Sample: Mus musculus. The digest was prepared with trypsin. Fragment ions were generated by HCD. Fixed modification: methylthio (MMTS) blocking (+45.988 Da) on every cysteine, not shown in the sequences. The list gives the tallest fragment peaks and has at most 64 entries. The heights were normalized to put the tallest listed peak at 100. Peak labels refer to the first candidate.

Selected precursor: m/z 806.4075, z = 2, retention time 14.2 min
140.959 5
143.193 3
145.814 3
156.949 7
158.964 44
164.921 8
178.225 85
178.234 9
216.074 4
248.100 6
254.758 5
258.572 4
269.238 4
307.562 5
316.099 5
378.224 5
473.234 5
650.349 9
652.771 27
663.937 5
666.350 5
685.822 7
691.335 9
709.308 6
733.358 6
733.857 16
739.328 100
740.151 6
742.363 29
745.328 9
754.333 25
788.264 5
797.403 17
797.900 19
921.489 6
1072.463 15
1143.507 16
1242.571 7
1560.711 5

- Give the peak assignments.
  742.363 y13(2+)
797.900 p-NH3(2+)
797.403 p-H2O(2+)
1143.507 y10
733.857 y13-NH3(2+)
1072.463 y9
691.335 y6
1242.571 y11
685.822 y12(2+)
921.489 b8
733.358 b13(2+)

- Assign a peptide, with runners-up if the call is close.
  KIQVAHEDSGREDK
Confidence in the match: 99%

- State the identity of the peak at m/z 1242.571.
  Assignment for m/z 1242.571: y11, i.e. the last 11 residues (VAHEDSGREDK), charge 1+.

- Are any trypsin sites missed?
  Yes; the enzyme missed 2, after K1 and R11.

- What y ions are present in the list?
  y6, y9, y10, y11, y12 and y13.

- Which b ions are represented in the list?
  b8 and b13.